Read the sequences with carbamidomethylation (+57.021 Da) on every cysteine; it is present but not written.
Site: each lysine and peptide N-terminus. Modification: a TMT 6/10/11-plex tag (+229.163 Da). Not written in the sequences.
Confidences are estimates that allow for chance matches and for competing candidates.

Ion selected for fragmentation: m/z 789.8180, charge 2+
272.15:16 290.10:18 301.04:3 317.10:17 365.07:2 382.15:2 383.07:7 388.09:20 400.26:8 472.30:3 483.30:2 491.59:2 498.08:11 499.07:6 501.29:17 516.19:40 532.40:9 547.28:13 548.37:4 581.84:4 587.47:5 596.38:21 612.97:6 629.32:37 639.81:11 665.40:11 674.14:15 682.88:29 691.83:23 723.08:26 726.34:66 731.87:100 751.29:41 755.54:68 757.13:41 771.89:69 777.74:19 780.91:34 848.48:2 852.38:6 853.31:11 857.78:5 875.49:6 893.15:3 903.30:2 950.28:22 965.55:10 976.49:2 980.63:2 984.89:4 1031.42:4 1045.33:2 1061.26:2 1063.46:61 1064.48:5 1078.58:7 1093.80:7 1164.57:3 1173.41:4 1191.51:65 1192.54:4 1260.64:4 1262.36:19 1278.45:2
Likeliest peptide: SPSQGS(+79.97)PIQSS(+79.97)D
Assignment confidence: confident
Mods: phosphorylation on S6 and phosphorylation on S11
Molecular formula: C55[13C]4H98N15[15N]O30P2
Monoisotopic mass: 1577.6215 Da
Backbone bonds with an ion: 8 of 11
Protein: Transforming growth factor beta regulator 1 (TBRG1, Q3YBR2)
Position in protein: 400-411
Residues the ladder does not order: P2-S3, P7-I8, S11-D12
Assignments:
726.34,y6
1191.51,b9
1063.46,b8
516.19,y4
629.32,b4
780.91,precursor-H2O++
950.28,y8
388.09,y3
1262.36,y11
290.10,y3-H3PO4
317.10,b1
501.29,b3
498.08,y4-H2O
853.31,b6
965.55,b8-H3PO4
1064.48,b8 isotope
1260.64,b10-H2O
1192.54,b9 isotope
1164.57,y11-H3PO4
893.15,y7
301.04,y2
1278.45,b10
1061.26,y9-NH3
483.30,b3-H2O

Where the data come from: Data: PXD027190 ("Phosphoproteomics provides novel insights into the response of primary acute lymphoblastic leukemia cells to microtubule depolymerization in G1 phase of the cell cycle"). The sample was sourced from Homo sapiens. The study asks which protein expression and phosphorylation changes follow microtubule depolymerization by vincristine in G1-phase primary acute lymphoblastic leukemia cells. Elutriated G1 cells were treated with vehicle or vincristine for 12 h, with or without palbociclib pretreatment to block death induction, in biological triplicate and measured by TMT-multiplexed phosphoproteomics and total proteomics. The sample: strain: ALL-5 primary acute lymphoblastic leukemia cells; material: cells (G1 phase, elutriated); health: acute lymphoblastic leukemia; medium: Iscove's Modified Dulbecco's Medium with supplements; extract: phosphopeptide enriched (TiO2 and Fe-NTA). Enzymatic digestion was performed using trypsin. Acquisition was done on Orbitrap Fusion Lumos. Fragments were measured at unit resolution, so match them within 0.5 m/z.